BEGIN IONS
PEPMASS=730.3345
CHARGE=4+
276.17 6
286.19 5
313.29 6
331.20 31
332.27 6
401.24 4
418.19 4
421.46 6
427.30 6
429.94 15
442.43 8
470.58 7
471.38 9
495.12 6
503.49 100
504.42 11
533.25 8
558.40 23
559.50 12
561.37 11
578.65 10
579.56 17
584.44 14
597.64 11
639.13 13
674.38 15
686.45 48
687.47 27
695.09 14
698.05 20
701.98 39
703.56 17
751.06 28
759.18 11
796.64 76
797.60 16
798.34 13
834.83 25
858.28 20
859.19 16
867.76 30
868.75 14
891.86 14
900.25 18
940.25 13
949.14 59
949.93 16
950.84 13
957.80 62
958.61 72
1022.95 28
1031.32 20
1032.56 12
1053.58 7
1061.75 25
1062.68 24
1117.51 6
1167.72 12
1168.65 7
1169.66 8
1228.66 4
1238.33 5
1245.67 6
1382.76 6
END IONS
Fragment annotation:
- b3, 286.19
- y3-H2O, 313.29
- y3, 331.20
- y10++, 561.37
- y6, 674.38
- y13++, 751.06
- y20+++ or b7, 796.64
- b14++ or y21+++, 834.83
- y15++, 867.76
- y16++, 949.14
Assignment: NGNMNHKPQYPHSYEDFKGDVQ[Deamidated]PSK
Estimated confidence: low
Runners-up: N[Deamidated]GNMNHKPQYPHSYEDFKGDVQPSK (very low); NGN[Deamidated]MNHKPQYPHSYEDFKGDVQPSK (very low)
The doubt is over which residue is modified.
Neutral mass: 2917.309 Da

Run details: The origin of the sample is Arabidopsis thaliana. Protein cleavage by trypsin. For these measurements the instrument was LTQ Orbitrap Velos. Low-resolution MS/MS; allow 0.5 m/z on fragment masses.